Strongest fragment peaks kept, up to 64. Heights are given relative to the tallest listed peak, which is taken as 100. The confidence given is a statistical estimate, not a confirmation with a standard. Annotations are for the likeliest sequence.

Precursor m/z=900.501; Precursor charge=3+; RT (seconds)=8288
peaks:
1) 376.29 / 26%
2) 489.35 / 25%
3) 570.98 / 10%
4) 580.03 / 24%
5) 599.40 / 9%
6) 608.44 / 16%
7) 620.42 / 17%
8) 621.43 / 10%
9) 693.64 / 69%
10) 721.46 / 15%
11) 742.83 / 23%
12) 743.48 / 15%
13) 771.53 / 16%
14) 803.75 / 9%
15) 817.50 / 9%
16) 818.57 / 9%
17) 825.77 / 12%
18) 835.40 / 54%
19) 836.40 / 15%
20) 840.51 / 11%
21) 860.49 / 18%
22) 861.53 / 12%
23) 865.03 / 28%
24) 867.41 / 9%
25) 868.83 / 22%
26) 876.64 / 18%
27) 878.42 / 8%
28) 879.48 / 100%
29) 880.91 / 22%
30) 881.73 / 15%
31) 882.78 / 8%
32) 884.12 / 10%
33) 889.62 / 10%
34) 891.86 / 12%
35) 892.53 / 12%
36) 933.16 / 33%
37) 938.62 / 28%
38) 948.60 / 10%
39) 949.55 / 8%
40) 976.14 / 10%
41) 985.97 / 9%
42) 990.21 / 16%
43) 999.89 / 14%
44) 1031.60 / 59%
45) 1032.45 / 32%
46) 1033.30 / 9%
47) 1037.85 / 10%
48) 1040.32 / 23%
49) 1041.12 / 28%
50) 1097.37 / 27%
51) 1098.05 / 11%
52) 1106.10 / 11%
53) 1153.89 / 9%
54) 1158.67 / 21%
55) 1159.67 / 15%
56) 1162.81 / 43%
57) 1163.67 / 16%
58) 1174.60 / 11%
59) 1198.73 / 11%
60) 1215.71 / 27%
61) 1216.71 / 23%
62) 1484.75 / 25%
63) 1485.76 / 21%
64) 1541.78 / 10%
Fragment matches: 376.29 is y1 +K(+229.16), 489.35 is y2 +I, 620.42 is y3 +M, 721.46 is y4 +T, 835.40 is y5 +N, 948.60 is y6 +L, 1158.67 is y8 +PL, 580.03 is y8^2, 1215.71 is y9 +G, 608.44 is y9^2, 891.86 is y14^2, 860.49 is b6, 693.64 is b11^2, 1484.75 is b12 +V, 742.83 is b12^2, 1541.78 is b13 +G, 771.53 is b13^2, 876.64 is b15^2 +PL, 933.16 is b16^2 +L, 990.21 is b17^2 +N, 1162.81 is b20^2 +TMI, 817.50 is y5-H2O, 1198.73 is y9-NH3, 867.41 is b15-H2O^2, 1031.60 is b8 or b18-H2O^2, 1106.10 is b19^2 or y19^2, 836.40 is y5 isotope, 861.53 is b6 isotope, 1159.67 is y8 isotope, 1216.71 is y9 isotope, 1485.76 is b12 isotope
Putative peptide: (+229.16)-M(+15.99)LGEALGNPQEVGPLLNTMIK(+229.16)
ID confidence: firm
Monoisotopic mass: 2698.4803 Da
Intensity explained: 55%
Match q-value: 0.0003
Source protein: Hypoxia-inducible factor 1-alpha inhibitor (HIF1AN, Q9NWT6)
Measured neutral mass: 2698.481 Da

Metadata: The sample analysed here came from Homo sapiens. Conditions of this sample: fraction: 18. Proteins were proteolysed with trypsin. Setup: Orbitrap Fusion Lumos, CID. The fragment scans are low resolution (about ±0.5 m/z).